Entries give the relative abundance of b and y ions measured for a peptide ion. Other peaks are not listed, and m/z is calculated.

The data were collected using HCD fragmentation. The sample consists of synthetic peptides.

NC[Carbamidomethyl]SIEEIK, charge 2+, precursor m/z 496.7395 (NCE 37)
147.113  75 y1
260.197  100 y2
275.081  36 b2
316.187  2 y5^2+
362.113  5 b3
389.239  28 y3
439.718  2 y7^2+
518.282  75 y4
631.366  41 y5
718.398  49 y6
878.429  5 y7

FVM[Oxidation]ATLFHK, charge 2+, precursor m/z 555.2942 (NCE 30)
147.113  38 y1
247.144  47 b2
284.172  28 y2
394.180  29 b3
431.240  17 y3
432.226  42 y7^2+
465.217  4 b4
481.760  33 y8^2+
544.324  12 y4
645.372  26 y5
679.348  5 b6
716.409  55 y6
863.444  100 y7
962.513  6 y8

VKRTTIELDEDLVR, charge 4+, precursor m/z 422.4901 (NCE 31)
175.119  61 y1
194.139  6 y3^2+
228.171  1 b2
251.653  2 y4^2+
274.187  100 y2
350.229  12 b6^2+
384.272  4 b3
387.271  68 y3
414.751  37 b7^2+
471.293  26 b8^2+
502.298  55 y4
528.806  55 b9^2+
529.962  3 y13^3+
586.367  5 b5
593.327  8 b10^2+
631.341  11 y5
650.841  11 b11^2+
699.451  13 b6
746.368  3 y6
828.494  21 b7
941.578  3 b8
1056.605  3 b9

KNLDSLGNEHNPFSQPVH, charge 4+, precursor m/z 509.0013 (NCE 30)
156.077  76 y1
176.603  2 y3^2+
255.145  5 y2
352.198  55 y3
356.229  3 b3
406.208  2 y7^2+
463.230  11 y8^2+
471.256  9 b4
480.257  4 y4
518.583  3 b14^3+
531.759  4 y9^2+
554.773  11 b10^2+
558.288  41 b5
567.289  39 y5
611.794  100 b11^2+
653.302  4 y11^2+
660.321  22 b12^2+
671.372  6 b6
681.813  30 y12^2+
728.394  4 b7
733.855  7 b13^2+
738.355  2 y13^2+
777.371  3 b14^2+
811.410  6 y7
925.453  3 y8

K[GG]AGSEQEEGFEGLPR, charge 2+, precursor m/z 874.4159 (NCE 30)
175.119  5 y1
272.172  51 y2
314.182  37 b2
371.204  20 b3
385.256  5 y3
442.277  39 y4
458.236  12 b4
571.320  17 y5
587.278  16 b5
715.337  13 b6
718.388  8 y6
753.347  2 y14^2+
775.410  50 y7
844.380  11 b7
904.452  41 y8
973.422  11 b8
1030.444  3 b9
1033.495  39 y9
1161.553  40 y10
1177.512  4 b10
1290.596  26 y11
1306.555  4 b11
1363.576  2 b12
1377.628  18 y12
1434.650  100 y13
1476.660  8 b13
1505.687  28 y14

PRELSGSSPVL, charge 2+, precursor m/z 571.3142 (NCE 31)
132.102  10 y1
231.170  5 y2
328.223  34 y3
407.706  12 b8^2+
415.255  3 y4
456.233  24 b9^2+
496.288  4 b4
505.767  5 b10^2+
583.320  6 b5
640.341  8 b6
727.373  16 b7
814.405  100 b8
1010.527  23 b10